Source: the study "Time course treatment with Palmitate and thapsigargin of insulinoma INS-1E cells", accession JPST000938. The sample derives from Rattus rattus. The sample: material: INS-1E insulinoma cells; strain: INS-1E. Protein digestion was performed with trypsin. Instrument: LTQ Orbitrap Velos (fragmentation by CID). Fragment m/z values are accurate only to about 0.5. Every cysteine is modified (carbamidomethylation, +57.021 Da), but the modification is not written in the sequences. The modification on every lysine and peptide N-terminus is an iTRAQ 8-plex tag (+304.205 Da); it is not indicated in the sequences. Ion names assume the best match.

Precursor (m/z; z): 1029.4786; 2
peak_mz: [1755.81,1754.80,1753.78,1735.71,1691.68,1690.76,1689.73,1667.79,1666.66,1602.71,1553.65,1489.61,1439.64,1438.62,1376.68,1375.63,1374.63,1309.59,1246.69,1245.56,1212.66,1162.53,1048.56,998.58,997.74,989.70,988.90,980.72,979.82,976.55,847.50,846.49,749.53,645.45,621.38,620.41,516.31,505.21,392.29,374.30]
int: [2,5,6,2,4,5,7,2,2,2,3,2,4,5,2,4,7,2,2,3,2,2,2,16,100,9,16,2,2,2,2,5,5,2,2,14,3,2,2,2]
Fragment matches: 516.31 = y4+ | 645.45 = y5+ | 1162.53 = y9+ | 1309.59 = y10+ | 1438.62 = y11+ | 1553.65 = y12+ | 392.29 = b1+ | 505.21 = b2+ | 620.41 = b3+ | 749.53 = b4+ | 846.49 = y6-NH3+ | 621.38 = b3+ isotope | 847.50 = y6-NH3+ isotope | 1439.64 = y11+ isotope
Candidate: SIDEM(+15.99)NNAW(+31.99)ENLNR
ID confidence: 0.40